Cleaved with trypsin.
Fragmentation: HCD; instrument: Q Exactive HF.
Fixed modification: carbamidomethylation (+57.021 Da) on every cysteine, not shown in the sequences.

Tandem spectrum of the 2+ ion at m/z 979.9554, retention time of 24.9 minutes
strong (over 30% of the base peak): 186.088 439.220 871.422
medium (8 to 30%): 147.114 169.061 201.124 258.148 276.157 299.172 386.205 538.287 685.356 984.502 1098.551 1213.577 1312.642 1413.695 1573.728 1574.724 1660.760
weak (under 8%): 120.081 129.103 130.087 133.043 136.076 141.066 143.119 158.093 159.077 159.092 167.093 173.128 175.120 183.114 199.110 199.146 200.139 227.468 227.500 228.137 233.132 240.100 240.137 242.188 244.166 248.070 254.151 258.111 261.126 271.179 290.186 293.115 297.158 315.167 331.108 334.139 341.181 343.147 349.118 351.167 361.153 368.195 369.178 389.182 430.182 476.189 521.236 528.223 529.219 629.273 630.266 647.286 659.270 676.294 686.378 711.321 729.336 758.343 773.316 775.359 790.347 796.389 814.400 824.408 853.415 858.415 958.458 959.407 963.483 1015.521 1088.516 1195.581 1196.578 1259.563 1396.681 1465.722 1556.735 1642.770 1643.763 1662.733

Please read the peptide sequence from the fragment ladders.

A neutral mass of 1957.896 Da follows from the precursor at m/z 979.9554 with charge 2+.

Series: y; read from: C-terminus; start: water plus a proton (19.018):
y1 147.114: +128.096 = K
y2 276.157: +129.043 = E
y3 439.220: +163.063 = Y
y4 538.287: +99.067 = V
y5 685.356: +147.069 = F
y6 814.400: +129.044 = E
y7 871.422: +57.022 = G
y8 984.502: +113.080 = L/I
y9 1098.551: +114.049 = N
y10 1213.577: +115.026 = D
y11 1312.642: +99.065 = V
y12 1413.695: +101.053 = T
y13 1573.728: +160.033 = C(+57.02)
y14 1660.760: +87.032 = S
Interval from the last y ion to the full peptide (MH+): 298.14 = a stretch of undetermined residues

From the N-terminus, the b series, with one proton (1.007) as its origin:
b2 186.088: +185.081 = tentatively A + N, or G + Q, order unknown
b3 299.172: +113.084 = L/I
b4 386.205: +87.033 = S
b6 647.286: +261.081 = tentatively C(+57.02) + T, or M(+15.99) + N, order unknown
b ion 1088.516: +441.230 = a stretch of undetermined residues

These steps get as far as <185.081>LSCTVDNLGEFVYEK, leaving the gaps open. Any L could be I.

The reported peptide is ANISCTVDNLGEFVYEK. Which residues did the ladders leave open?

Gap 185.081 -> AN (185.080)
Peptide mass: 1957.909 Da (calculated).

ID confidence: 0.99
Explained peaks:
120.081,Imm-F
129.103,y1-H2O
130.087,y1-NH3
133.043,Imm-C(cam)
136.076,Imm-Y
147.114,y1
158.093,a2
169.061,b2-NH3
173.128,internal-IS-CO
183.114,internal-IS-H2O
186.088,b2
200.139,internal-NI-CO
201.124,internal-IS
228.137,internal-NI
248.070,internal-SC
258.148,y2-H2O
271.179,a3
276.157,y2
293.115,internal-YE
297.158,internal-NIS-H2O
299.172,b3
315.167,internal-NIS
331.108,internal-SCT-H2O
334.139,internal-GEF
343.147,internal-ISC-H2O
349.118,internal-SCT
361.153,internal-ISC
368.195,b4-H2O
369.178,b4-NH3
386.205,b4
439.220,y3
528.223,b5-H2O
538.287,y4
629.273,b6-H2O
647.286,b6
685.356,y5
796.389,y6-H2O
814.400,y6
853.415,y7-H2O
871.422,y7
984.502,y8
1088.516,b10
1098.551,y9
1213.577,y10
1312.642,y11
1413.695,y12
1573.728,y13
1574.724,y13 isotope
1660.760,y14